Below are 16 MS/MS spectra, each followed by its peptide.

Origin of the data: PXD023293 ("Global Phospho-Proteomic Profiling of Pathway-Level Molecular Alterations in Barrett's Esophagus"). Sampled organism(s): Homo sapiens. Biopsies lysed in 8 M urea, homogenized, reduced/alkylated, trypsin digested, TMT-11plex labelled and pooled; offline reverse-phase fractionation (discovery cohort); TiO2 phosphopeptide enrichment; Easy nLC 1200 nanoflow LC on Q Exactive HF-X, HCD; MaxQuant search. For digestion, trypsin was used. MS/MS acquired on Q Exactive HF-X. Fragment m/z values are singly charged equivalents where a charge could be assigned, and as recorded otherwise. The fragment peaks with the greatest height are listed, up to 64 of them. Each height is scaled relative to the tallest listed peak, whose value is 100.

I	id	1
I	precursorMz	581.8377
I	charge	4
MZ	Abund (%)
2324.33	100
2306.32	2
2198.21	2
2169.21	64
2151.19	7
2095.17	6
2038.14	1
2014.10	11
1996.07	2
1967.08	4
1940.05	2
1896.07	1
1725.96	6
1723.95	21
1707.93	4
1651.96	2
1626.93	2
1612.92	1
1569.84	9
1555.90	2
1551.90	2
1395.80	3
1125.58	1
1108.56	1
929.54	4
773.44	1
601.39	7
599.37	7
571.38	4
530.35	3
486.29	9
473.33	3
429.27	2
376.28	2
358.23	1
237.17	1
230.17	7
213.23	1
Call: (tmt)-QQLQMEVK(tmt)MLSSSK(tmt) - probable, 90%
Ions assigned:
ion	m/z
precursor	2324.33
b2	486.29
cleaved tag	230.17
b3	599.37
y11	1725.96
a3	571.38
y1	376.28
b1	358.23

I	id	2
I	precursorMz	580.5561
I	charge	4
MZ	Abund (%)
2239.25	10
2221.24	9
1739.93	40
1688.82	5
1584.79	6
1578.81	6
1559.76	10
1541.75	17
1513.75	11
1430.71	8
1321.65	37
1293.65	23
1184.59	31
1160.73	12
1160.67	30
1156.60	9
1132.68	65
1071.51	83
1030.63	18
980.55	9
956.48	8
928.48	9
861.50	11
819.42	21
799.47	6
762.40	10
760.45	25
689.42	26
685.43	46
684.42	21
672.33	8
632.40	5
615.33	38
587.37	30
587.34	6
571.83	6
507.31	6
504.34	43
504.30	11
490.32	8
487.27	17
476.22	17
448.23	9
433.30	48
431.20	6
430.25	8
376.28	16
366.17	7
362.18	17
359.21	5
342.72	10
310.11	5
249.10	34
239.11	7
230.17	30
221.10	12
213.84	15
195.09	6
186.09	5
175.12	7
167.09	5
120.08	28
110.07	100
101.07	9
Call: (tmt)-EAGQFGHDIHHTAGQAGK(tmt) - confident, 99%
Ions assigned:
ion	m/z
immonium H	110.07
b8	1071.51
y2	433.30
y3	504.34
b4	615.33
b10	1321.65
b9	1184.59
cleaved tag	230.17
immonium F	120.08
y5	689.42
y6	760.45
a10	1293.65
b6	819.42
b12-H2O	1541.75
b3	487.27
y1	376.28
int. HT-H2O	221.10
y7	861.50
b5	762.40
b12	1559.76
a7	928.48
immonium Q	101.07
y8-H2O	980.55
a9	1156.60
b2	430.25
b7	956.48
int. HT	239.11
a4	587.34
int. GH	195.09
b1	359.21
y4	632.40
int. GHD	310.11
int. GH-CO	167.09
int. GQ	186.09

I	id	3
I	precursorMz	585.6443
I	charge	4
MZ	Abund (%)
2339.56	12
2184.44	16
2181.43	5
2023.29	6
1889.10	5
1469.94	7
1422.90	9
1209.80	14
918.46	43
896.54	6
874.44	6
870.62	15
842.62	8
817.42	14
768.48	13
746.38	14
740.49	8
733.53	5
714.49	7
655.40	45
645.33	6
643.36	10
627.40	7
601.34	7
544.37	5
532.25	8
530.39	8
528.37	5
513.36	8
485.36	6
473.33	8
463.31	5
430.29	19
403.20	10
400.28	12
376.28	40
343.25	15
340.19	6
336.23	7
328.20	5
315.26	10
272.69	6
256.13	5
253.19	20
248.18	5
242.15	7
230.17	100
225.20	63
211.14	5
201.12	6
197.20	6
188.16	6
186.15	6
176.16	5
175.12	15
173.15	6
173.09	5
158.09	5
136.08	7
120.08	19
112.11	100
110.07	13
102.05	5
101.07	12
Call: (tmt)-LGLK(tmt)PLEVNAIK(tmt)K(tmt) - confident, 99%
Ions assigned:
ion	m/z
cleaved tag	230.17
y1	376.28
b4	870.62
b1	343.25
b7	1209.80
b2	400.28
precursor	2339.56
a1	315.26
b9	1422.90
b3	513.36
a4	842.62
y9	1469.94
a3	485.36
immonium E	102.05
y2	733.53

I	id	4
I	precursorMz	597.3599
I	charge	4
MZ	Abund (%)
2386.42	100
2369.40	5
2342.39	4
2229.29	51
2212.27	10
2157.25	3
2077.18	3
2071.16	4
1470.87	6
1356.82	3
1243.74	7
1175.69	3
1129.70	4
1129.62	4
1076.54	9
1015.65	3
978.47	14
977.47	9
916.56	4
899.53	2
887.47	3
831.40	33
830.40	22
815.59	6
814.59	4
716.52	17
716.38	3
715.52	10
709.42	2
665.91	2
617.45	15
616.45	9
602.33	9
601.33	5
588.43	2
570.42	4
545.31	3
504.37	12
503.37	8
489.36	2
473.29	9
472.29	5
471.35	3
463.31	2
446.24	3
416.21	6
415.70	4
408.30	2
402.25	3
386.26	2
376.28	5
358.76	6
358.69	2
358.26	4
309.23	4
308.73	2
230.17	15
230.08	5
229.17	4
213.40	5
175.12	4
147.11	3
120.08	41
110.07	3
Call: (tmt)-SEVIK(tmt)NNLNPTWK(tmt)R - probable, 90%
Ions assigned:
ion	m/z
precursor	2386.42
cleaved tag	230.17
b7	1243.74
b9	1470.87
y1	175.12
b6	1129.70
y5	916.56
b5	1015.65
b8	1356.82
b2	446.24
b3	545.31
y5-NH3	899.53

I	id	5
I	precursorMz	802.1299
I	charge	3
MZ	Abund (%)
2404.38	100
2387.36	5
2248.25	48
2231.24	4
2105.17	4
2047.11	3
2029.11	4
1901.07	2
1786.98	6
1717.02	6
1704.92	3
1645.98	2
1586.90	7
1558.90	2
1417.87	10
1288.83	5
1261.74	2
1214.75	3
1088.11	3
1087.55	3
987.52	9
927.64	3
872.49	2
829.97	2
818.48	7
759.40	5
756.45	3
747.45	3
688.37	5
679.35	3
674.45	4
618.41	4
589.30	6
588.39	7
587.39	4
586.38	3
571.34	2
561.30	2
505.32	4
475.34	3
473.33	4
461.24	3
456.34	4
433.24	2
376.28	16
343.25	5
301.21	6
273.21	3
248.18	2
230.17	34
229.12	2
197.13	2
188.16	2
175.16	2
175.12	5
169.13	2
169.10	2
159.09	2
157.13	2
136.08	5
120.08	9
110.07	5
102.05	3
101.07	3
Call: (tmt)-AC(cam)QVALDEIK(tmt)AEIEK(tmt) - confident, 99%
Ions assigned:
ion	m/z
precursor	2404.38
cleaved tag	230.17
y1	376.28
y8	1417.87
b7	987.52
y5	818.48
b10	1586.90
b12	1786.98
b3	589.30
b1	301.21
y11	1717.02
b4	688.37
b5	759.40
y7	1288.83
y2	505.32
b14	2029.11
y3	618.41
y4	747.45
immonium Q	101.07
immonium E	102.05
a1	273.21
b2	461.24
a3	561.30
a10	1558.90
a2	433.24
y10	1645.98
b6	872.49

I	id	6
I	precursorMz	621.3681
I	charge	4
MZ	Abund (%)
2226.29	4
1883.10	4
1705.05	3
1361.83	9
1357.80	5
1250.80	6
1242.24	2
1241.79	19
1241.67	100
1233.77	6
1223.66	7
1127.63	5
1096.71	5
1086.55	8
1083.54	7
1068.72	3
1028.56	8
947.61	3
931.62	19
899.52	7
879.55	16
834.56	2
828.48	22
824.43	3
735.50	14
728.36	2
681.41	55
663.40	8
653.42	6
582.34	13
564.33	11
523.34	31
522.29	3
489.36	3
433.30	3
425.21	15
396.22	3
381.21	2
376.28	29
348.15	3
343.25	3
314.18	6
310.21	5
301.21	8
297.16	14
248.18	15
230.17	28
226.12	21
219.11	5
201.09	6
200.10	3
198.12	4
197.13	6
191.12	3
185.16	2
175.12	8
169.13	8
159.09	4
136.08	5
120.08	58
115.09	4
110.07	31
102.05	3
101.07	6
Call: (tmt)-APPSVFAEVPQAQPVLVFK(tmt) - confident, 99%
Ions assigned:
ion	m/z
immonium F	120.08
b5	681.41
y2	523.34
y1	376.28
cleaved tag	230.17
b6	828.48
int. PQ	226.12
y6	931.62
int. PQAQ	425.21
int. PQA	297.16
y4	735.50
b4	582.34
b4-H2O	564.33
b5-H2O	663.40
b8	1028.56
b1	301.21
int. VP-CO	169.13
b7	899.52
immonium Q	101.07
int. VP	197.13
a5	653.42
int. AE	201.09
b9	1127.63
int. FA	219.11
int. PVL	310.21
int. PQ-CO	198.12
y15-H2O	1883.10
int. FAE	348.15
int. FA-CO	191.12
immonium E	102.05
int. QA	200.10
int. PPSV	381.21
y5	834.56

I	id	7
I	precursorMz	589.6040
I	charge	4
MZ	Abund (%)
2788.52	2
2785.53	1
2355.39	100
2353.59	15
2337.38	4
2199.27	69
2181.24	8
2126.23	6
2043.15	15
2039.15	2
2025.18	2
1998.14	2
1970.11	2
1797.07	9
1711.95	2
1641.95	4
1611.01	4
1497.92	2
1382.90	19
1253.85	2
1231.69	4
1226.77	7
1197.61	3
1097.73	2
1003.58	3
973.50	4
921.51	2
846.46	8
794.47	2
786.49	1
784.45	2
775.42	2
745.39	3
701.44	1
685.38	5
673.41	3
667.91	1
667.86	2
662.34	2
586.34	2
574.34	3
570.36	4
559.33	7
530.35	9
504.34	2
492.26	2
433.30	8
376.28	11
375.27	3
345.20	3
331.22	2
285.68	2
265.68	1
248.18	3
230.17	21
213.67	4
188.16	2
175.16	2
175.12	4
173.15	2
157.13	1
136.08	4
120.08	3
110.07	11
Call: (tmt)-TLDGELDEK(tmt)YK(tmt)K(tmt) - confident, 99%
Ions assigned:
ion	m/z
precursor	2355.39
cleaved tag	230.17
y5	1382.90
y1	376.28
y9	1797.07
b3	559.33
y7	1611.01
b7	973.50
immonium Y	136.08
b5	745.39
y11	2025.18
y4	1253.85
b1	331.22
y6	1497.92

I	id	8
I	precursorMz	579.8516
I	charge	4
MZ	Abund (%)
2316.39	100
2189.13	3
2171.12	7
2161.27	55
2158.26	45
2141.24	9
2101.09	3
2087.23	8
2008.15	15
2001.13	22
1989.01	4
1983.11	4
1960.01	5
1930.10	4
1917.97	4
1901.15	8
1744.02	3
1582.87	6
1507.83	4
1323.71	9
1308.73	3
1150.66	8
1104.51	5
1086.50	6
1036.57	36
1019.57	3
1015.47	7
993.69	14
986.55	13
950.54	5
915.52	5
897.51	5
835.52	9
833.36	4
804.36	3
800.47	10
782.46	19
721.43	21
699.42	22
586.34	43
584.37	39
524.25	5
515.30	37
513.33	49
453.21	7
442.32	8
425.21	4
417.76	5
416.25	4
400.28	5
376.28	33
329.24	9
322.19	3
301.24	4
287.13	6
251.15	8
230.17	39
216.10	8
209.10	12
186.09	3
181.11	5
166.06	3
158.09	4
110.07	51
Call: (tmt)-WSSNFK(tmt)DFLK(tmt)K(tmt) - probable, 90%
Ions assigned:
ion	m/z
precursor	2316.39
cleaved tag	230.17
y1	376.28
y4	993.69
b7	1323.71
y10	1901.15
b1	416.25

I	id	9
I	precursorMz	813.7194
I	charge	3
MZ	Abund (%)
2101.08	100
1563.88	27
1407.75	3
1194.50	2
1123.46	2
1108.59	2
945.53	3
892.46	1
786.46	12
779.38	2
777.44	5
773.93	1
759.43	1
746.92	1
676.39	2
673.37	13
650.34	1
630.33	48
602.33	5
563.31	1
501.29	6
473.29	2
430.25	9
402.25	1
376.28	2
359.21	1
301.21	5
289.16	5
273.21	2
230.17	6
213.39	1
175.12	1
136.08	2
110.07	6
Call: (tmt)-MTTLTPAYHAENYSPEDNR - probable, 90%
Ions assigned:
ion	m/z
cleaved tag	230.17
immonium H	110.07
b5	777.44
y2	289.16
b7	945.53
y10	1194.50
immonium Y	136.08
b8	1108.59
b4	676.39
y9	1123.46
b5-H2O	759.43
b3	563.31
y1	175.12

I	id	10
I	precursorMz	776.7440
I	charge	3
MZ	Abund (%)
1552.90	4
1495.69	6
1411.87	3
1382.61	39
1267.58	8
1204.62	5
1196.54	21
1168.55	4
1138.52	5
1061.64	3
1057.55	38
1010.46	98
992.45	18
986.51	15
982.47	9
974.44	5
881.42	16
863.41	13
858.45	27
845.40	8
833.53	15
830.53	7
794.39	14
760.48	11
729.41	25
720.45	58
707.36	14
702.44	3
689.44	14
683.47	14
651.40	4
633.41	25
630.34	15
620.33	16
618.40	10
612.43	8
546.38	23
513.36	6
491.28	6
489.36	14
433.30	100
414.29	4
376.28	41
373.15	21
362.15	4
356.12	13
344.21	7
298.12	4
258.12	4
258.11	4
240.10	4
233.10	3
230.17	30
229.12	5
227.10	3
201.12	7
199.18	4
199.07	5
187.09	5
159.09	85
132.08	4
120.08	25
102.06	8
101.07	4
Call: (tmt)-NFESSSEWADLISSLGK(tmt) - confident, 99%
Ions assigned:
ion	m/z
y2	433.30
b7	1010.46
immonium W	159.09
y5	720.45
y1	376.28
b10	1382.61
cleaved tag	230.17
immonium F	120.08
y4	633.41
y3	546.38
int. WAD	373.15
b8	1196.54
b7-H2O	992.45
b3	620.33
b6	881.42
y6	833.53
b5	794.39
b4	707.36
b6-H2O	863.41
a7	982.47
b9	1267.58
immonium E	102.06
b1	344.21
int. IS	201.12
b11	1495.69
b2	491.28
int. DL	229.12
a8	1168.55
int. WA	258.12
y5-H2O	702.44
y8	1061.64

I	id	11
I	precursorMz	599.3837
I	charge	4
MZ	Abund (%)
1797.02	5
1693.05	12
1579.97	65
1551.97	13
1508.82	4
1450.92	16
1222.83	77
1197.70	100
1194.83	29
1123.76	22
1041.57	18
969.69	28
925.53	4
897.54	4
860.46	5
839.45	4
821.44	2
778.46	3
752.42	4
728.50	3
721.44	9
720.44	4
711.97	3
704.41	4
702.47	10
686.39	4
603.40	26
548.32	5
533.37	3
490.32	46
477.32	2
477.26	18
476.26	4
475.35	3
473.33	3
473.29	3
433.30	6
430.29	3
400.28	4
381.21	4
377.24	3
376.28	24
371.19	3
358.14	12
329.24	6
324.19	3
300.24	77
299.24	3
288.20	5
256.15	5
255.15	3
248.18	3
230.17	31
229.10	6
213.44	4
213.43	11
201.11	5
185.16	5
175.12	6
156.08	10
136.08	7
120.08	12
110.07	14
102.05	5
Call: (tmt)-VAIVK(tmt)PGVPMEIVLNK(tmt) - confident, 99%
Ions assigned:
ion	m/z
b8	1222.83
b11	1579.97
y2	490.32
cleaved tag	230.17
a8	1194.83
b5	969.69
y3	603.40
y1	376.28
b7	1123.76
b10	1450.92
a11	1551.97
b12	1693.05
int. PME	358.14
y4	702.47
b1	329.24
int. PM	229.10
int. PM-CO	201.11
immonium E	102.05
y11-H2O^2	704.41
b2	400.28
y2-NH3	473.29

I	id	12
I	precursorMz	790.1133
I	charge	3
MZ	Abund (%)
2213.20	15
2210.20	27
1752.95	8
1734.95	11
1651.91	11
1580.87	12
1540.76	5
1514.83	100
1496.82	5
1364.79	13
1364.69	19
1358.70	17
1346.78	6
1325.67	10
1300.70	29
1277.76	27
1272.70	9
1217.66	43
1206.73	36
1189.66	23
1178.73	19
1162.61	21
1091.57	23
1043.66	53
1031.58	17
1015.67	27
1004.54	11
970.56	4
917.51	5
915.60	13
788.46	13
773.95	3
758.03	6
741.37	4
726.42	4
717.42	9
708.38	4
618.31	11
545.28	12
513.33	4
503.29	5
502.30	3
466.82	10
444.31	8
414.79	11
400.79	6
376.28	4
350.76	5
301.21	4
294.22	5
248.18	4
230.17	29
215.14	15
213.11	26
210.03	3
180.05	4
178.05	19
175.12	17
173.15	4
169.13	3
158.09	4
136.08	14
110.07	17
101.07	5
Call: (tmt)-K(tmt)LQSQYASSEATISQLR - confident, 99%
Ions assigned:
ion	m/z
b5	1043.66
b6	1206.73
cleaved tag	230.17
a5	1015.67
b7	1277.76
y10	1091.57
y11	1162.61
a6	1178.73
y1	175.12
immonium Y	136.08
b8	1364.79
b4	915.60
y7	788.46
b10	1580.87
b3^2	414.79
b11	1651.91
y9	1004.54
b12-H2O	1734.95
y12	1325.67
y6	717.42
b12	1752.95
b8-H2O	1346.78
b2^2	350.76
y4	503.29
y8	917.51
b1^2	294.22
immonium Q	101.07
y14	1540.76
b5-H2O^2	513.33
y1-NH3	158.09
b9^2	726.42

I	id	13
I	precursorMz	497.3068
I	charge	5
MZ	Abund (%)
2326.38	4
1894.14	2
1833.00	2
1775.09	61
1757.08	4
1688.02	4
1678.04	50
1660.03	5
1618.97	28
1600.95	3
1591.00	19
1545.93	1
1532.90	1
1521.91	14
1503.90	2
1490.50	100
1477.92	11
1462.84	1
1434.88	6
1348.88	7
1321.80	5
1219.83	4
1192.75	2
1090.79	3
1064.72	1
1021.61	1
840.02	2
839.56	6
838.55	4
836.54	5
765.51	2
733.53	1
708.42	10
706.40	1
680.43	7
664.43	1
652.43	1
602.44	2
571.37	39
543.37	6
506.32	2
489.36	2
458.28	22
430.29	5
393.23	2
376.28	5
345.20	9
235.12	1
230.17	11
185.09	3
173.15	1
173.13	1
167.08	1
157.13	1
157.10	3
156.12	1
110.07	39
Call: (tmt)-DLLHPSLEEEK(tmt)K(tmt)K(tmt) - confident, 99%
Ions assigned:
ion	m/z
y9	1775.09
y8	1678.04
b3	571.37
immonium H	110.07
b2	458.28
y7	1591.00
cleaved tag	230.17
y6	1477.92
b4	708.42
b1	345.20
a4	680.43
y5	1348.88
a3	543.37
y1	376.28
a2	430.29
y8-H2O	1660.03
y4	1219.83
y9-H2O	1757.08
int. PS-CO	157.10
int. PS	185.09
y3	1090.79
y10-H2O	1894.14
y2	733.53
int. PS-H2O	167.08
int. HP	235.12

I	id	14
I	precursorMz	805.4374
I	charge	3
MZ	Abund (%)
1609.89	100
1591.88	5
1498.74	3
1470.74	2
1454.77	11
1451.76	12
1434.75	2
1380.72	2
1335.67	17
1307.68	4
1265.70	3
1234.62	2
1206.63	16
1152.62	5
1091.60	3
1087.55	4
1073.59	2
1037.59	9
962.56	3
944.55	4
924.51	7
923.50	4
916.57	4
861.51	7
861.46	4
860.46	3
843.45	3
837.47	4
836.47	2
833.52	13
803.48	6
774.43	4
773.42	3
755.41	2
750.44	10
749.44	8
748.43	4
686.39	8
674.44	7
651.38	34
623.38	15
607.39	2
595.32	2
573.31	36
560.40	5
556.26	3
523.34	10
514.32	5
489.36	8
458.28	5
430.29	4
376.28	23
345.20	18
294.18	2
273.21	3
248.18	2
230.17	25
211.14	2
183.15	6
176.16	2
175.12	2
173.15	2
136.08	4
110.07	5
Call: (tmt)-LNGHPITEDEYLENALK(tmt) - confident, 99%
Ions assigned:
ion	m/z
b4	651.38
cleaved tag	230.17
y1	376.28
b10	1335.67
b9	1206.63
a4	623.38
a6	833.52
y2	489.36
b6	861.51
y4	674.44
y5	803.48
y3	560.40
b3	514.32
immonium H	110.07
b7-H2O	944.55
b5	748.43
y6	916.57
immonium Y	136.08
a10	1307.68
b11	1498.74
int. PITED	556.26
b7	962.56
b8	1091.60
a11	1470.74
b8-H2O	1073.59

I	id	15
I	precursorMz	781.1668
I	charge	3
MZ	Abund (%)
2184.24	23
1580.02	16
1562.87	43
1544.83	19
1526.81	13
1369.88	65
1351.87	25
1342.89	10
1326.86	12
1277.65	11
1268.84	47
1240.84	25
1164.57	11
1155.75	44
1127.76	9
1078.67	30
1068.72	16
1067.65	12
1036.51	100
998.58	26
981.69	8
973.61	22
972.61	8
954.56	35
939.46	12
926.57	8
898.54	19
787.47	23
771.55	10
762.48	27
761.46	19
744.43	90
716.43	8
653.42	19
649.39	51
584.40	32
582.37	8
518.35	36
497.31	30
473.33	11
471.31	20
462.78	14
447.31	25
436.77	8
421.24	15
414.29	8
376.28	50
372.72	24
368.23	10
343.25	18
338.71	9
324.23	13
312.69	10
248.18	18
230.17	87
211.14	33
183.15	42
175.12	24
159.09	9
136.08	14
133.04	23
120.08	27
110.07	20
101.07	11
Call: (tmt)-LAK(tmt)PLSSLTPLIMAAK(tmt) - confident, 99%
Ions assigned:
ion	m/z
cleaved tag	230.17
b9	1369.88
y4	649.39
y1	376.28
b8	1268.84
b7	1155.75
y3	518.35
y5	762.48
b9-H2O	1351.87
y2	447.31
a8	1240.84
b1	343.25
b6	1068.72
b11	1580.02
int. PLI	324.23
b3	771.55
a7	1127.76
y7	972.61
b2	414.29
b5	981.69

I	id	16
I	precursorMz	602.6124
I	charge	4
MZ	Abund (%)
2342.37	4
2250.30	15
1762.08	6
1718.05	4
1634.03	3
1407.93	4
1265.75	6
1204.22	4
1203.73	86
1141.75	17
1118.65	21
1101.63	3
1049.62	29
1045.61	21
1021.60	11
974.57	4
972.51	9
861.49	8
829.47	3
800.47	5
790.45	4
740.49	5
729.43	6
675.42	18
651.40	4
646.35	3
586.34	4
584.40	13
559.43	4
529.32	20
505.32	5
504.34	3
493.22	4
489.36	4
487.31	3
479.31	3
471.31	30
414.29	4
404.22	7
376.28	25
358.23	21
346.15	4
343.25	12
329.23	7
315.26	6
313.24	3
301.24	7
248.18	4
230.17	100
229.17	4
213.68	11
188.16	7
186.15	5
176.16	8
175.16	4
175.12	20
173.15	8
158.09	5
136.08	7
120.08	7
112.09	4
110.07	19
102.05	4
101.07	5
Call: (tmt)-K(tmt)YGGLK(tmt)TPTQLEGATR - probable, 90%
Ions assigned:
ion	m/z
cleaved tag	230.17
y1	175.12
y9	972.51
y4	404.22
immonium Y	136.08
b10	1762.08
y1-NH3	158.09
immonium Q	101.07
immonium E	102.05
a1	559.43
precursor^2	1204.22
immonium R-NH3	112.09
b7^3	479.31
b9	1634.03
y14^2	829.47
y6	646.35